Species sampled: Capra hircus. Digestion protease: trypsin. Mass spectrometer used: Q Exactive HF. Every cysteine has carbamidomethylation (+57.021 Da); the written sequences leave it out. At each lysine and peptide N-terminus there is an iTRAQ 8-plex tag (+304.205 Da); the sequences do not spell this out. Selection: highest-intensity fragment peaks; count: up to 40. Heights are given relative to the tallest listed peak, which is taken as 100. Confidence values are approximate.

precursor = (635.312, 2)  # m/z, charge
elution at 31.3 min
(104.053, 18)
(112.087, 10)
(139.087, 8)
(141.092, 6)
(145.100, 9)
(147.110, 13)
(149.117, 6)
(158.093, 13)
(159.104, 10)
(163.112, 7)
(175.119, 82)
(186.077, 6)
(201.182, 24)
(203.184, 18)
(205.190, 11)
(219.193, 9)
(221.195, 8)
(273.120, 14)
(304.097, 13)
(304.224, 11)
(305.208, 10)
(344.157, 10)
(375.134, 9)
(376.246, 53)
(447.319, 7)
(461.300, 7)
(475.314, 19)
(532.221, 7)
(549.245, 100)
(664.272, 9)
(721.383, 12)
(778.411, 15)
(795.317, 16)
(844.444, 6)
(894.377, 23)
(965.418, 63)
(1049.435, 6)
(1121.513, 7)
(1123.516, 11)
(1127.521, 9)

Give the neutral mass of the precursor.
In daltons, 1268.609, from (m/z − 1.00728) × 2.

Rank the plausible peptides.
AVMDGMADR
Confidence: 99%

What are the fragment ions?
175.119: y1 +R, 549.245: y5, 664.272: y6 +D, 795.317: y7 +M, 894.377: y8 +V, 376.246: b1 +A, 475.314: b2 +V, 721.383: b4 +MD, 778.411: b5 +G, 158.093: y1-NH3, 273.120: y2-NH3, 344.157: y3-NH3, 532.221: y5-NH3, 447.319: a2, 304.097: internal-MDG, 375.134: internal-DGMA, 104.053: immonium M, 112.087: immonium R-NH3

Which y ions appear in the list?
y1, y5, y6, y7 and y8.

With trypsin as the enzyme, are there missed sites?
Missed sites: 0.

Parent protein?
Tetratricopeptide repeat protein 27 (TTC27, A0A452F011), residues 679 to 687 (shared; other genes: 1).

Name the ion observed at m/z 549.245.
m/z 549.245 is assigned as y5, that is, the last 5 residues (GMADR), charge 1+.